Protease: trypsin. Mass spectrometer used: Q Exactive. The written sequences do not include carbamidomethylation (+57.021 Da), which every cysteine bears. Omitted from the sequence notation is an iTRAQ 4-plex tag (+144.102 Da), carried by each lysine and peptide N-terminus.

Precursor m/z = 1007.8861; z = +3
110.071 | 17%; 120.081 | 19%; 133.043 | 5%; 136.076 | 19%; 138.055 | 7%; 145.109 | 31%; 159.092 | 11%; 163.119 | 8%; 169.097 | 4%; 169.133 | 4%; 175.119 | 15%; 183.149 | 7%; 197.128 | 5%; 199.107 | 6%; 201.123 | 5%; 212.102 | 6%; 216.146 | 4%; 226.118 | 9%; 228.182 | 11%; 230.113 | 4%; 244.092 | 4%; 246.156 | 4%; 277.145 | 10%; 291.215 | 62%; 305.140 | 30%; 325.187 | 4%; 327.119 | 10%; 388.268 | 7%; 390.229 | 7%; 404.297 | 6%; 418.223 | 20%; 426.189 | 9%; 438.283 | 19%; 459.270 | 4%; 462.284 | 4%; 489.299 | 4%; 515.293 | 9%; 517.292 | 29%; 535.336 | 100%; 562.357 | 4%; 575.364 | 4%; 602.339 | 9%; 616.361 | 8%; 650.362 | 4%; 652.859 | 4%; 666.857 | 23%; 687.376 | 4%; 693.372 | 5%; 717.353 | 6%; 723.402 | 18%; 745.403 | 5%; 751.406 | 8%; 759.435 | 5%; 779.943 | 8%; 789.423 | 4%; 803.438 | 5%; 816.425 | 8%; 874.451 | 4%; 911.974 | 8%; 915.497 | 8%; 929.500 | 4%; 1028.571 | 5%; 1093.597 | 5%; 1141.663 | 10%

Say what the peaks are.
120.081 Imm-F
133.043 Imm-C(cam)
145.109 tag ion
212.102 int(GAT-H2O)
230.113 int(GAT)
277.145 a1
291.215 y1
305.140 b1
390.229 a2
418.223 b2
438.283 y2
459.270 int(EGK)
489.299 a3
517.292 b3
535.336 y3
602.339 b8++
616.361 b4
650.362 y4
666.857 b9++
723.402 b10++
745.403 b5
751.406 y5
779.943 b11++
874.451 b6
915.497 b14++
1093.597 y9

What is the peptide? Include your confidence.
CIVVEEGKEILVGDVGATITDPFK
ID confidence: high, 99%

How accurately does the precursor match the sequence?
The calculated m/z is 1007.8896, so the error is -3.5 ppm.

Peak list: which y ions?
y1, y2, y3, y4, y5 and y9.

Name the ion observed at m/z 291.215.
mz=291.215; ion=y1; description=the last residue (K), charge 1+